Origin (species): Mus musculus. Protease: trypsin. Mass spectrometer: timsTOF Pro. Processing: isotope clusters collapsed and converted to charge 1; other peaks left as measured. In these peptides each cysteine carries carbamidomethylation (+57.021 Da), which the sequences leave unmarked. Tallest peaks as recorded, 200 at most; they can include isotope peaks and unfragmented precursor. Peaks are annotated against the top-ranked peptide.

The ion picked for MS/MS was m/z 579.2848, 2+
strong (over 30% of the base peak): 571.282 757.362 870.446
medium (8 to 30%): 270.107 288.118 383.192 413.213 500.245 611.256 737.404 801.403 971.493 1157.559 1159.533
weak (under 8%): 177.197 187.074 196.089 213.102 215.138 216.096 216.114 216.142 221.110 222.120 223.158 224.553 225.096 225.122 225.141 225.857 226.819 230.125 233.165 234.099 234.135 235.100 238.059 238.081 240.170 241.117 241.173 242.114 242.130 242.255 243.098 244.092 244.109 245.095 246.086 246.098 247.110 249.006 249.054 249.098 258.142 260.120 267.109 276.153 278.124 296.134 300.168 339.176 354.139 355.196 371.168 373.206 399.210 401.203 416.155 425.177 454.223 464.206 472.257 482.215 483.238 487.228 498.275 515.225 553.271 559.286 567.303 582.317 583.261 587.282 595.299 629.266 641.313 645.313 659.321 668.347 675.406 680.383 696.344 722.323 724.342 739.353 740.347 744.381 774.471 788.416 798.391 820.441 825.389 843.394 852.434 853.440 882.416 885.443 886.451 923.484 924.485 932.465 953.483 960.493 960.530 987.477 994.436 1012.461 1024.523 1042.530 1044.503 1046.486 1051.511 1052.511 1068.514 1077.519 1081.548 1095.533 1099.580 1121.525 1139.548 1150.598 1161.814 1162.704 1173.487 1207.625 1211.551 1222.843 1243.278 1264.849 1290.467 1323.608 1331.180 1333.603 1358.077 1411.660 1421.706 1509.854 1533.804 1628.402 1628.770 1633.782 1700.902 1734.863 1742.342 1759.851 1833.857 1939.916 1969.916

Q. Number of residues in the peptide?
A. Residue count: 10.

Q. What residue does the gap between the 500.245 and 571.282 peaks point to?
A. A gap of 71.037 fits alanine (A), residue mass 71.037.

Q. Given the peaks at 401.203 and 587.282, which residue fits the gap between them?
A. The gap equals 186.079 and corresponds to tryptophan (W), which has a residue mass of 186.079.

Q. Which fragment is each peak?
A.
276.15 → y2 +EK
413.21 → y3 +H
500.25 → y4 +S
571.28 → y5 +A
757.36 → y6 +W
870.45 → y7 +L
971.49 → y8 +T
1042.53 → y9 +A
288.12 → b3 +DAT
401.20 → b4 +L
587.28 → b5 +W
882.42 → b8 +ASH
258.14 → y2-H2O
553.27 → y5-H2O
739.35 → y6-H2O
852.43 → y7-H2O
953.48 → y8-H2O
1024.52 → y9-H2O
270.11 → b3-H2O
383.19 → b4-H2O
373.21 → a4
559.29 → a5
1157.56 → prec
215.14 → internal-TL
225.10 → internal-SH
249.10 → internal-HE-H2O
267.11 → internal-HE
278.12 → internal-ASH-H2O
296.13 → internal-ASH
300.17 → internal-LW
354.14 → internal-SHE
425.18 → internal-ASHE
472.26 → internal-ATLW
482.22 → internal-WASH

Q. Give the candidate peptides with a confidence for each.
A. DATLWASHEK (prob. 99%)

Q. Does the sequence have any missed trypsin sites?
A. No.

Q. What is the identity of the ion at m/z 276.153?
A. At m/z 276.153: y2, corresponding to the last 2 residues (EK), charge 1+.

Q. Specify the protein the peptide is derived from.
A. Serine hydroxymethyltransferase, cytosolic (Shmt1, P50431), residues 5 to 14.